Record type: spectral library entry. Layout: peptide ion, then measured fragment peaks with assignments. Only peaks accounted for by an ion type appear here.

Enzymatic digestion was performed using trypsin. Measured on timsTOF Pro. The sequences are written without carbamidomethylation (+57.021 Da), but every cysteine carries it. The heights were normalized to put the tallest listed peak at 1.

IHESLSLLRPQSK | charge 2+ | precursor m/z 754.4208
251.1452=0.41 b2
449.2123=0.10 b4-H2O
459.2515=0.37 y4
467.2210=0.27 b4
580.3094=0.13 b5
615.3614=0.07 y5
667.3242=0.31 b6
697.8833=0.85 y12^2+
728.4255=0.22 y6
745.4185=0.12 precursor-H2O^2+
745.9238=0.21 precursor-NH3^2+
762.4035=0.14 b7-H2O
780.4174=0.09 b7
841.5139=0.19 y7
893.4948=0.08 b8
928.5433=0.66 y8
1041.6266=0.10 y9
1128.6467=0.37 b10-H2O
1128.6707=0.47 y10
1257.7029=1.00 y11
1394.7643=0.09 y12
Conf.: confident, 99%

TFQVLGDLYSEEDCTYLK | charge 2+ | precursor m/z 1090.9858
377.1757=0.58 b3
378.1969=0.06 internal-TYL
423.2563=0.16 y3
476.2444=1.00 b4
524.3086=0.08 y4
561.3344=0.07 a5
571.3218=0.12 b5-H2O
572.3022=0.08 b5-NH3
589.3320=0.97 b5
646.3485=0.54 b6
684.3235=0.05 y5
743.3555=0.07 b7-H2O
761.3816=0.24 b7
799.3557=0.31 y6
856.4614=0.05 b8-H2O
857.4514=0.05 b8-NH3
874.4768=0.10 b8
902.9272=0.11 y15^2+
928.3975=0.05 y7
958.4268=0.16 y16-NH3^2+
1020.4982=0.06 b9-NH3
1037.5181=0.28 b9
1038.5262=0.34 b9 isotope
1039.4500=0.08 y8-H2O
1057.4347=0.05 y8
1081.9917=0.06 precursor-H2O^2+
1106.5601=0.05 b10-H2O
1144.4747=0.64 y9
1236.5701=0.13 b11-NH3
1289.5237=0.05 y10-H2O
Conf.: fairly confident, 90%

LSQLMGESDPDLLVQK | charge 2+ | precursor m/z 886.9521
257.1567=0.10 y2-H2O
275.1734=0.21 y2
311.1715=0.25 b3-H2O
329.1789=0.61 b3
374.2458=0.09 y3
442.2720=0.34 b4
460.2195=0.11 internal-SQLM
487.3127=0.23 y4
545.3051=0.14 a5
555.2934=0.16 b5-H2O
556.2664=0.13 b5-NH3
573.3021=0.47 b5
612.3033=0.22 b6-H2O
630.3120=0.20 b6
666.3165=0.12 y12^2+
666.8190=0.13 y12^2+ isotope
722.8664=0.12 y13^2+
759.3586=0.17 b7
778.3867=0.10 y14-NH3^2+
778.8941=0.12 y14-NH3^2+ isotope
786.8968=0.09 y14^2+
812.4773=0.63 y7
828.3913=0.11 b8-H2O
830.4127=0.12 y15^2+
846.3936=0.16 b8
877.9473=0.15 precursor-H2O^2+
878.4431=0.25 precursor-NH3^2+
878.9437=0.35 precursor-NH3^2+ isotope
927.4973=0.19 y8
961.4078=0.26 b9
1014.5429=0.40 y9
1183.5765=0.13 y11-NH3
1200.6002=1.00 y11
1331.6505=0.27 y12
Conf.: confident, 99%

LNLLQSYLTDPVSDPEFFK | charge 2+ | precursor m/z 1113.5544
228.1300=0.37 b2
441.2487=0.34 y3
649.3257=0.29 y5-H2O
667.3391=1.00 y5
832.4549=0.41 b7
869.3991=0.27 y7
886.9079=0.71 y15^2+
1065.5161=0.16 y9
1104.5604=0.04 precursor-H2O^2+
1180.5601=0.29 y10
1281.5795=0.34 y11
1282.5905=0.35 y11 isotope
1357.7439=0.19 b12
Conf.: confident, 99%